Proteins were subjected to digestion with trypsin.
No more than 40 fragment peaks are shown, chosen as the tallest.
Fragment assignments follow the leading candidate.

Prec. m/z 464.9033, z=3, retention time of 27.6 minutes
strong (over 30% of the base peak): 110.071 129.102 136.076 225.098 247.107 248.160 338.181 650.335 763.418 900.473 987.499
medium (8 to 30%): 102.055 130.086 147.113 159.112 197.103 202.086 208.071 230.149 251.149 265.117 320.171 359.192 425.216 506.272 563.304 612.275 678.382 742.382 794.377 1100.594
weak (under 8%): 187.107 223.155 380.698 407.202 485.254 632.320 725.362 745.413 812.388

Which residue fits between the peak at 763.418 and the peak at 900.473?
Observed difference: 137.055. Matching residue: histidine (H). Residue mass: 137.059.

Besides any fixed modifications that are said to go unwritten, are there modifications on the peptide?
No reportable modification.

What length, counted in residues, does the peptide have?
12 residues in total.

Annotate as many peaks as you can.
y1+ (147.113), y2+ (248.160), y5+ (563.304), y6+ (650.335), y7+ (763.418), y8+ (900.473), y10+ (1100.594), y1-H2O+ (129.102), y1-NH3+ (130.086), y2-H2O+ (230.149), y3-H2O+ (359.192), y7-H2O+ (745.413), y9-H2O++ (485.254), b5-H2O+ (612.275), b6-H2O+ (725.362), b7-H2O+ (812.388), a1+ (102.055), a2+ (265.117), internal SV-CO (159.112), internal SV (187.107), internal SH-CO (197.103), internal HL-CO (223.155), internal SH (225.098), internal HL (251.149), internal LSH-H2O (320.171), internal LSH (338.181), internal SHLS (425.216), H immonium (110.071), Y immonium (136.076)

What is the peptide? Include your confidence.
EYLSHLSVSETK (0.99)

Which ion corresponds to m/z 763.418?
Peak at m/z 763.418, assigned y7+: the last 7 residues (LSVSETK), charge 1+.

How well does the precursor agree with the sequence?
By calculation the m/z is 464.9050, which means an error of -3.7 ppm.